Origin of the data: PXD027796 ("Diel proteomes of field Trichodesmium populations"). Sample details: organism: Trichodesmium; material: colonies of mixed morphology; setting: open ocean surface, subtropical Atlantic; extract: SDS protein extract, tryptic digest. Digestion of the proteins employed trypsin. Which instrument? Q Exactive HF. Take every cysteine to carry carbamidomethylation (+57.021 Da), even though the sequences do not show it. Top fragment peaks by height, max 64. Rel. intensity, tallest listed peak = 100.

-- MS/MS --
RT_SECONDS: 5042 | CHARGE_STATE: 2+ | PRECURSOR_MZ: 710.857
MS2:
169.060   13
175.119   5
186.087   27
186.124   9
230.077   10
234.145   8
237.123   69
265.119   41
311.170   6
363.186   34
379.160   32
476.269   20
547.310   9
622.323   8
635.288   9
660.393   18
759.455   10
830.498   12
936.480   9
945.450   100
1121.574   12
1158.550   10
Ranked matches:
1. GQNGSM[+15.9949]AVLAISEK (99%)
Modifications: oxidation on M6
Matched intensity: 54%
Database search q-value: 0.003
Order not shown by the fragments: G1-Q2, G4-M6, S12-K14
Fragment ions:
945.450: b10+
363.186: y3+
186.087: b2+
476.269: y4+
660.393: y6+
169.060: b2-NH3+
830.498: y8+
1121.574: y11+
759.455: y7+
547.310: y5+